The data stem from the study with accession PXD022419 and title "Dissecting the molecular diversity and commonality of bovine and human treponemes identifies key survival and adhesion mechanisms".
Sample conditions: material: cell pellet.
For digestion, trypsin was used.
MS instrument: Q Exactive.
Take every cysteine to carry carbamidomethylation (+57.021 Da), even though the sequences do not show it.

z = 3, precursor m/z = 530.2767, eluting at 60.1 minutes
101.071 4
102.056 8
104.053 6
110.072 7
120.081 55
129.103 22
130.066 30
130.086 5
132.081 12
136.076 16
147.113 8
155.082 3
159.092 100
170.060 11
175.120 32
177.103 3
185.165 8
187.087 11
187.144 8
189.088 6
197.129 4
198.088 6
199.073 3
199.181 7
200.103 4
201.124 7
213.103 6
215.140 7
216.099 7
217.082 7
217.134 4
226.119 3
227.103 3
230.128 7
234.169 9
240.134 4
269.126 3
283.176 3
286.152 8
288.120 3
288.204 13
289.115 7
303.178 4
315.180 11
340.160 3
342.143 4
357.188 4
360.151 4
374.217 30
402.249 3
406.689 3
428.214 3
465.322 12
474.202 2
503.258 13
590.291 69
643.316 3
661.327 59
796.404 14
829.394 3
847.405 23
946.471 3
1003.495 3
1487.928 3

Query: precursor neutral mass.
1587.808 Da, the result of (m/z minus 1.00728) times 3.

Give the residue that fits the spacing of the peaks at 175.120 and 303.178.
Difference 128.058, in line with glutamine (Q) (residue mass 128.059).

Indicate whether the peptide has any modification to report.
No modifications to list.

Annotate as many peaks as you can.
y1	175.120
y2	303.178
y3	374.217
y4	503.258
y5	590.291
y6	661.327
y7	847.405
y8	946.471
y9	1003.495
b4	360.151
y2-NH3	286.152
y3-NH3	357.188
y6-H2O	643.316
y7-H2O	829.394
b4-H2O	342.143
internal-TL-CO	187.144
internal-SE-CO	189.088
internal-TL-H2O	197.129
internal-NT-H2O	198.088
internal-SE-H2O	199.073
internal-AQ	200.103
internal-TL	215.140
internal-NT	216.099
internal-SE	217.082
internal-ASE	288.120
internal-WASE	474.202
Q immonium	101.071
E immonium	102.056
W immonium	159.092

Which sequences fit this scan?
#1 GSNTLLGVWASEAQR 99%

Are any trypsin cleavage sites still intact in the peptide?
None present.